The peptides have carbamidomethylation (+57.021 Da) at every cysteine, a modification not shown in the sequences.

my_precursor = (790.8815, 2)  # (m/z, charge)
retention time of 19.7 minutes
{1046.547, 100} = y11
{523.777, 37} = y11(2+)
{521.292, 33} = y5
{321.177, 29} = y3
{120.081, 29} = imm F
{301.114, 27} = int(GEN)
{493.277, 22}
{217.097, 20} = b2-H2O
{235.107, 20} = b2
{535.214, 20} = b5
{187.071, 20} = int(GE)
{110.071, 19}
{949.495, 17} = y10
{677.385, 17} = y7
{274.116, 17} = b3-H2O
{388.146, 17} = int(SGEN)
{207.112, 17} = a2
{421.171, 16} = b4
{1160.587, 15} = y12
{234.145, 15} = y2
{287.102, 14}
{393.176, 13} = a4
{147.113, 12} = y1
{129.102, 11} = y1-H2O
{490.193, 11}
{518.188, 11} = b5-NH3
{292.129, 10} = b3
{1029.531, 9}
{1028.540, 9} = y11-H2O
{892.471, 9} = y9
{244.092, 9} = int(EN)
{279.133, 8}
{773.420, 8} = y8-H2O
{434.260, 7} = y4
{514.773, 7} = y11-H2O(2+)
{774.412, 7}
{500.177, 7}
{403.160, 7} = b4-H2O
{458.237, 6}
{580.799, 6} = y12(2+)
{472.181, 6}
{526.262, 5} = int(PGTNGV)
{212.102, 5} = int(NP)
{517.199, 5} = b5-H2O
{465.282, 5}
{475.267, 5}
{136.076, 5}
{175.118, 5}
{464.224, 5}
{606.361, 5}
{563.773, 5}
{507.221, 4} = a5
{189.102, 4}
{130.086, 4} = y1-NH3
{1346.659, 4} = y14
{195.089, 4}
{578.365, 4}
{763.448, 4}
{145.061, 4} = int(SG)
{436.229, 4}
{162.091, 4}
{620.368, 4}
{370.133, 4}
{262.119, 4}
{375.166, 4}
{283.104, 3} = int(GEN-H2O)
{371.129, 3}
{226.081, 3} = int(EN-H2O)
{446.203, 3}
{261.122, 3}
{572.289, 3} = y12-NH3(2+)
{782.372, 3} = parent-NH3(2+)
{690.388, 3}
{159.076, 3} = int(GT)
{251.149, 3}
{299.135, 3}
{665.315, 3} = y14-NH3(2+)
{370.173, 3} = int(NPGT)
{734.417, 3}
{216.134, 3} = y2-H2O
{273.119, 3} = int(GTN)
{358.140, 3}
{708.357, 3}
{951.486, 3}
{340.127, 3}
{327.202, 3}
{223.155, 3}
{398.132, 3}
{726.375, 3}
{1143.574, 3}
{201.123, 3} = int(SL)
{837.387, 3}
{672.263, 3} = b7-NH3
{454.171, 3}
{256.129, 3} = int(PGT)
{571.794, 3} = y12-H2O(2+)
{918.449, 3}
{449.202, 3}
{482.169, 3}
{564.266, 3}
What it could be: {"FSGENPGTNGVSLSSK": 0.99}
Molecular formula: C66H105N19O26
Monoisotopic mass: 1579.7478 Da
Error: +0.4 ppm
Cleavages seen: 12 of 15
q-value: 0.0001
Residues the ladder does not order: F1-S2, T8-N9, G10-V11

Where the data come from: The analysed material came from Arabidopsis thaliana. Recorded for this sample: material: anthers; time: flower stage 12-15; genotype: QQS overexpression (35S:QQS-Flag); extract: anti-FLAG immunoprecipitation. Protein digestion was performed with trypsin. Fragmentation was carried out by HCD, with LTQ as the instrument.